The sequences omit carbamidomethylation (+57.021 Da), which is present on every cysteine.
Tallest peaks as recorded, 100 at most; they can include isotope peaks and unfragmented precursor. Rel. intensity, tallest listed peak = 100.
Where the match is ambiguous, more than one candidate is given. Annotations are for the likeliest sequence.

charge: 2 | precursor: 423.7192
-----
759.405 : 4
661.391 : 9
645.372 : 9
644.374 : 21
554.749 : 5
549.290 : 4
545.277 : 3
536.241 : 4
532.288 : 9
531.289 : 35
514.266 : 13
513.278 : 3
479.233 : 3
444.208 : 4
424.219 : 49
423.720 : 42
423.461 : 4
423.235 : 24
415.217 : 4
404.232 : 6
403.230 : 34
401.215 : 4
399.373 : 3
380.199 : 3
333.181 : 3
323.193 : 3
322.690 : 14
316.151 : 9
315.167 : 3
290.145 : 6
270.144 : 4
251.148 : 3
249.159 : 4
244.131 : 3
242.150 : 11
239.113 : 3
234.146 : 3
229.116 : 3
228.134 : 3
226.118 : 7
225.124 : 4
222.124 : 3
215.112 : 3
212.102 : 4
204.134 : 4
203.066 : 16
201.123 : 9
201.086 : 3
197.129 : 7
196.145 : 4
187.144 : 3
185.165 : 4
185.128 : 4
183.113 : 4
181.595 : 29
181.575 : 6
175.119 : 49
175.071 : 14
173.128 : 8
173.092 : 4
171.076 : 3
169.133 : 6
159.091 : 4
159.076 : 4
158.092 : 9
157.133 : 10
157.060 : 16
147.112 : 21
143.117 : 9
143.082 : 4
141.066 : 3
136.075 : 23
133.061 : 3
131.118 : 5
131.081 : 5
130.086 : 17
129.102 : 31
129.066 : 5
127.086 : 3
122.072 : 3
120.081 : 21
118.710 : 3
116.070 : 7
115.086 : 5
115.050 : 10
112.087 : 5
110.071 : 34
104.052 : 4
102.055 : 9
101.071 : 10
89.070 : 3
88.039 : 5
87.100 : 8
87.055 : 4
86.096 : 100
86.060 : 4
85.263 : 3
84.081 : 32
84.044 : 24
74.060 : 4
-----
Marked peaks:
y1 175.119
y2 290.145
y3 403.230
y4 531.289
y5 644.374
y5^2 322.690
y6 759.405
y6^2 380.199
b2 203.066
b3 316.151
b4 444.208
y1-17 158.092
y4-18 513.278
y4-17 514.266
a2 175.071
p^2 423.720
immonium Q-17 84.044
immonium L/I 86.096
immonium D 88.039
immonium Q 101.071
immonium R-17 112.087
immonium L/I 13C 87.100
y5^2 13C 323.193
y3 13C 404.232
y4 13C 532.288
y5 13C 645.372
Best match: SDLQLDR
Confidence: very high
Modified residues: none
Elemental formula: C34H59N11O14
Calculated monoisotopic mass: 845.4243 Da
Share of listed intensity explained: 44%
Backbone bonds with an ion: 6 of 6
Measured neutral mass: 845.424 Da
Stretches of unproven order: none

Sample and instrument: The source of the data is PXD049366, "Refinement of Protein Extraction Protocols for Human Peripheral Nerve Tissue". Species sampled: Homo sapiens. Experimental condition: material: sural nerve tissue, fresh frozen; extract: RIPA buffer then 8 M urea, Bullet Blender; dose: 4700 µg tissue. The proteins were cleaved with trypsin. MS instrument: Orbitrap Eclipse | fragmentation: HCD.